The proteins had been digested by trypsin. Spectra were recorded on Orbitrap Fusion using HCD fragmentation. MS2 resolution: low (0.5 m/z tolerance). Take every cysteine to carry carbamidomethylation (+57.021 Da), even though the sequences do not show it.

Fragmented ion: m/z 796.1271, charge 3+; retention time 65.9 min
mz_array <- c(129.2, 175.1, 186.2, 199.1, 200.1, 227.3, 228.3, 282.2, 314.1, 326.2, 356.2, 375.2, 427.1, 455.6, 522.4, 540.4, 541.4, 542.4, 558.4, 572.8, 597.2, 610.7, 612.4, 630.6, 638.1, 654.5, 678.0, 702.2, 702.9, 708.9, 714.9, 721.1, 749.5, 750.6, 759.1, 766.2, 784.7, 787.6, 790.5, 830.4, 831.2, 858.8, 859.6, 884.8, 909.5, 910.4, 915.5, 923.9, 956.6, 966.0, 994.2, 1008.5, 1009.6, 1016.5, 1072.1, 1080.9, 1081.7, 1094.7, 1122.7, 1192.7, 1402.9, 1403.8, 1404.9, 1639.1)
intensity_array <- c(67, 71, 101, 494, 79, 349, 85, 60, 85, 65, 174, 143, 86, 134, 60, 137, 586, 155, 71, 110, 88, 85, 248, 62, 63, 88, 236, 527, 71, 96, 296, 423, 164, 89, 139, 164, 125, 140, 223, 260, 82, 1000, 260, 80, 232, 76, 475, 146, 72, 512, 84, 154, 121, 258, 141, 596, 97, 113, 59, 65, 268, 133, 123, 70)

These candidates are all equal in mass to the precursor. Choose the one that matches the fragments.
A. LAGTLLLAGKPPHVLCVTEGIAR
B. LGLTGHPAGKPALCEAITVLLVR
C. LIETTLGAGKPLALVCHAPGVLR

Select C (LIETTLGAGKPLALVCHAPGVLR).

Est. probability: 0.99
Explained peaks: 175.1 -> y(1), 199.1 -> a(2), 227.3 -> b(2), 356.2 -> b(3), 375.2 -> y(7)^2, 455.6 -> y(8)^2, 540.4 -> b(5)-H2O, 541.4 -> y(5), 542.4 -> y(5) iso1, 558.4 -> b(5), 572.8 -> y(17)^3, 597.2 -> y(11)^2, 612.4 -> y(6), 638.1 -> y(19)-H2O^3, 678.0 -> y(20)^3, 702.2 -> y(13)^2, 721.1 -> y(21)^3, 749.5 -> y(7), 750.6 -> y(7) iso1, 766.2 -> y(14)^2, 790.5 -> prec-H2O^3, 830.4 -> y(16)^2, 858.8 -> y(17)^2, 909.5 -> y(8), 910.4 -> y(8) iso1, 915.5 -> y(18)^2, 923.9 -> b(18)^2, 966.0 -> y(19)^2, 1008.5 -> y(9), 1009.6 -> y(9) iso1, 1016.5 -> y(20)^2, 1080.9 -> y(21)^2, 1081.7 -> b(11), 1192.7 -> y(11), 1402.9 -> y(13), 1403.8 -> y(13) iso1